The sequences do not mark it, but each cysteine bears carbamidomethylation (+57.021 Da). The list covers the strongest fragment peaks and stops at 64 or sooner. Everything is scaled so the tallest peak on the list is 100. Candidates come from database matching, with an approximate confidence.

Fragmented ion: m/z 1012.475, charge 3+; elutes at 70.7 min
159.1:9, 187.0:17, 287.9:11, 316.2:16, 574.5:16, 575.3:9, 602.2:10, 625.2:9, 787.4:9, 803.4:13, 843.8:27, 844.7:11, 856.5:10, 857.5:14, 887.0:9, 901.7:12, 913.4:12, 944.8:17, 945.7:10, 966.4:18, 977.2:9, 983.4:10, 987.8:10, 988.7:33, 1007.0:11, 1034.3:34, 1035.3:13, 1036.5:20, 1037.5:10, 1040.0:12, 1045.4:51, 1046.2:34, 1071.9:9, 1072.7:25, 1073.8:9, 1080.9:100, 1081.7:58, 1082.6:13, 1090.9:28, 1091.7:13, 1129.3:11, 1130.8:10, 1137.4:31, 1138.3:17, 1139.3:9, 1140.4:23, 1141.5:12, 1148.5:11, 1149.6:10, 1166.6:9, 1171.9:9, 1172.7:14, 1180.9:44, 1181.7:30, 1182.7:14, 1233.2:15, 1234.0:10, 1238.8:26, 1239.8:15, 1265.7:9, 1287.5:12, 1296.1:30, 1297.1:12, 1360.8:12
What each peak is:
159.1  a2+
187.0  b2+
316.2  b3+
787.4  y13++
901.7  y15++
988.7  y17++
1045.4  y18++
1080.9  y19++
1137.4  y20++
1180.9  y21++
1238.8  y22++
1296.1  y23++
1360.8  y24++
Suggested sequence: DAEEDDSLANSSDLLKELLETGDN[Deamidated]RER (prob. 0.70)

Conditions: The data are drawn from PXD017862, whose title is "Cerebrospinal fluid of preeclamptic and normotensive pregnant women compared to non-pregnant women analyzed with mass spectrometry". Taxon: Homo sapiens. Experimental condition: material: cerebrospinal fluid. The sample was digested using trypsin. Recorded with HCD fragmentation (instrument: Orbitrap Fusion Lumos). Expect fragment mass errors of up to 0.5 m/z.